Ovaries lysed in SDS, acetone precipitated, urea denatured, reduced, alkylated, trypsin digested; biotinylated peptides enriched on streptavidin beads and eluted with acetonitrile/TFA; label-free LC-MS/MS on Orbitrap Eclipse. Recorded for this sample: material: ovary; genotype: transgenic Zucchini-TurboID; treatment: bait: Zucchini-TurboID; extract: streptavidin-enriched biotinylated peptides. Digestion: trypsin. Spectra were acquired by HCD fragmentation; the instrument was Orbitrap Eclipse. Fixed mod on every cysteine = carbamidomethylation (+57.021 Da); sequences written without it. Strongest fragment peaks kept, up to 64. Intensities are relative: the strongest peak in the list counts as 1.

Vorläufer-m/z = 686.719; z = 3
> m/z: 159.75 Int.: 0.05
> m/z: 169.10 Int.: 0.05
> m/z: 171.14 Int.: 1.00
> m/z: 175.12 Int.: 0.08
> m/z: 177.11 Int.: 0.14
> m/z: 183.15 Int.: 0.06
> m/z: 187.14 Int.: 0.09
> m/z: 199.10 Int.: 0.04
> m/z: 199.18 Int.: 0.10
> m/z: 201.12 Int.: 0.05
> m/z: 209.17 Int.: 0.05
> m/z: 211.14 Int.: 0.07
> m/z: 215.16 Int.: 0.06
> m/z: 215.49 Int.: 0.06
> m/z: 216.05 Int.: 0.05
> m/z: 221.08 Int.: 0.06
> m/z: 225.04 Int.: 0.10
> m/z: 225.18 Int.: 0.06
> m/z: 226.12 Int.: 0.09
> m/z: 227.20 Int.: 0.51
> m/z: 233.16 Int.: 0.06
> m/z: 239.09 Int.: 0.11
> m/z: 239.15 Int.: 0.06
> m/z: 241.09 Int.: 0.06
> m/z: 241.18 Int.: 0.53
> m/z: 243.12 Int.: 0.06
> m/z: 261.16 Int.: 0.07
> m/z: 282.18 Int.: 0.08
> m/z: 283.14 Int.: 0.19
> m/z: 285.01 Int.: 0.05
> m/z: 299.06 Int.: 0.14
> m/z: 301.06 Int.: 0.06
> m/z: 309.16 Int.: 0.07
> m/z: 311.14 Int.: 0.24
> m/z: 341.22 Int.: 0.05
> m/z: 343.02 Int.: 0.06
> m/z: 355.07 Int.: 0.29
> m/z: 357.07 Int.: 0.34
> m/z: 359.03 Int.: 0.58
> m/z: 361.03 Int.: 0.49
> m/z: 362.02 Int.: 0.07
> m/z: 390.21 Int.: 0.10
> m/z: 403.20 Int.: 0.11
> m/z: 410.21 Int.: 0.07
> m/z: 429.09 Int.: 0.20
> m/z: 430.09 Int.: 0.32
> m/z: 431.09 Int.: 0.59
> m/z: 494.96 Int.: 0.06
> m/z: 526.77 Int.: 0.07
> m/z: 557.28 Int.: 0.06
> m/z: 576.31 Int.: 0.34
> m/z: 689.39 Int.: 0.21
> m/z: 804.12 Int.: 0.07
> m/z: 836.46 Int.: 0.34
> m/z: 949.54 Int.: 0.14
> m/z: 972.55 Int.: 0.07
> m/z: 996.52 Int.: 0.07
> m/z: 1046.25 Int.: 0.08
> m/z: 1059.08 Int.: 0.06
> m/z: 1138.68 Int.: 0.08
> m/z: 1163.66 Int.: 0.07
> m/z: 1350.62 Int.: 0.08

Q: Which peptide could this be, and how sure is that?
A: YFVLFPQTLLFLSVSQR
Estimated probability: 0.99

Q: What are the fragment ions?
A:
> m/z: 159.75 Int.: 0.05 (?)
> m/z: 169.10 Int.: 0.05 (?)
> m/z: 171.14 Int.: 1.00 (?)
> m/z: 175.12 Int.: 0.08 (y1)
> m/z: 177.11 Int.: 0.14 (?)
> m/z: 183.15 Int.: 0.06 (?)
> m/z: 187.14 Int.: 0.09 (?)
> m/z: 199.10 Int.: 0.04 (?)
> m/z: 199.18 Int.: 0.10 (?)
> m/z: 201.12 Int.: 0.05 (?)
> m/z: 209.17 Int.: 0.05 (?)
> m/z: 211.14 Int.: 0.07 (?)
> m/z: 215.16 Int.: 0.06 (?)
> m/z: 215.49 Int.: 0.06 (?)
> m/z: 216.05 Int.: 0.05 (?)
> m/z: 221.08 Int.: 0.06 (?)
> m/z: 225.04 Int.: 0.10 (?)
> m/z: 225.18 Int.: 0.06 (?)
> m/z: 226.12 Int.: 0.09 (?)
> m/z: 227.20 Int.: 0.51 (?)
> m/z: 233.16 Int.: 0.06 (?)
> m/z: 239.09 Int.: 0.11 (?)
> m/z: 239.15 Int.: 0.06 (?)
> m/z: 241.09 Int.: 0.06 (?)
> m/z: 241.18 Int.: 0.53 (?)
> m/z: 243.12 Int.: 0.06 (?)
> m/z: 261.16 Int.: 0.07 (?)
> m/z: 282.18 Int.: 0.08 (?)
> m/z: 283.14 Int.: 0.19 (a2)
> m/z: 285.01 Int.: 0.05 (?)
> m/z: 299.06 Int.: 0.14 (?)
> m/z: 301.06 Int.: 0.06 (?)
> m/z: 309.16 Int.: 0.07 (?)
> m/z: 311.14 Int.: 0.24 (b2)
> m/z: 341.22 Int.: 0.05 (?)
> m/z: 343.02 Int.: 0.06 (?)
> m/z: 355.07 Int.: 0.29 (?)
> m/z: 357.07 Int.: 0.34 (?)
> m/z: 359.03 Int.: 0.58 (?)
> m/z: 361.03 Int.: 0.49 (?)
> m/z: 362.02 Int.: 0.07 (?)
> m/z: 390.21 Int.: 0.10 (y3)
> m/z: 403.20 Int.: 0.11 (?)
> m/z: 410.21 Int.: 0.07 (b3)
> m/z: 429.09 Int.: 0.20 (?)
> m/z: 430.09 Int.: 0.32 (?)
> m/z: 431.09 Int.: 0.59 (?)
> m/z: 494.96 Int.: 0.06 (?)
> m/z: 526.77 Int.: 0.07 (?)
> m/z: 557.28 Int.: 0.06 (?)
> m/z: 576.31 Int.: 0.34 (y5)
> m/z: 689.39 Int.: 0.21 (y6)
> m/z: 804.12 Int.: 0.07 (?)
> m/z: 836.46 Int.: 0.34 (y7)
> m/z: 949.54 Int.: 0.14 (y8)
> m/z: 972.55 Int.: 0.07 (?)
> m/z: 996.52 Int.: 0.07 (b8)
> m/z: 1046.25 Int.: 0.08 (?)
> m/z: 1059.08 Int.: 0.06 (?)
> m/z: 1138.68 Int.: 0.08 (?)
> m/z: 1163.66 Int.: 0.07 (?)
> m/z: 1350.62 Int.: 0.08 (?)

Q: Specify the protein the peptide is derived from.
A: Rho-type guanine nucleotide exchange factor, isoform F (RtGEF, A8DZ19), residues 297 to 313.

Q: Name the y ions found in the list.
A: y1, y3, y5, y6, y7 and y8.

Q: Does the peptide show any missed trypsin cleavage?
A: No missed sites.

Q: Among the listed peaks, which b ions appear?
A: b2, b3 and b8.